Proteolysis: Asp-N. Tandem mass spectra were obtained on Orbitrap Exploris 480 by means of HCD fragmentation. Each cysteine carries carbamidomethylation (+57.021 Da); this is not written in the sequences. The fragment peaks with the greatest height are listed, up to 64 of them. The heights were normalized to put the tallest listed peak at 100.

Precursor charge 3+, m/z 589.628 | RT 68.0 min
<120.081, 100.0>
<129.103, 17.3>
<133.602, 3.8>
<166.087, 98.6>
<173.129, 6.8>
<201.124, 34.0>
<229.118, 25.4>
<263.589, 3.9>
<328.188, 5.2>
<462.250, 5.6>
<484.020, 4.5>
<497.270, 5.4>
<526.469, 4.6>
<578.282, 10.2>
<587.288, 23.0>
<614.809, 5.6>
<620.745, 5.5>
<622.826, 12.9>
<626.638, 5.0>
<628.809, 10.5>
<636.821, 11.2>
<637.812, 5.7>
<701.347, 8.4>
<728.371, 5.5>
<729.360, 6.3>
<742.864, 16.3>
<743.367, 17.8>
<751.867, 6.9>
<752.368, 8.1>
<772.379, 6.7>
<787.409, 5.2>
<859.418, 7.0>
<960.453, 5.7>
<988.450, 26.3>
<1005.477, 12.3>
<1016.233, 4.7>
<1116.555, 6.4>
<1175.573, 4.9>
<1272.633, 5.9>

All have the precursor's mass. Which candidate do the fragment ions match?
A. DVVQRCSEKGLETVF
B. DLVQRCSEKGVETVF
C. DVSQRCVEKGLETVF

B = DLVQRCSEKGVETVF. Match counts for b and y ions: 5 for A, 13 for B and 5 for C.

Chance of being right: 99%
Assigned peaks:
ion	m/z
F immonium	120.081
y1	166.087
a2	201.124
b2	229.118
b3	328.188
y10^2	578.282
b10^2	587.288
b11^2	636.821
b12^2	701.347
b13-H2O^2	742.864
b13-NH3^2	743.367
b13^2	751.867
b13^2+i	752.368
b6	772.379
b7	859.418
a8	960.453
b8	988.450
b9	1116.555
b11	1272.633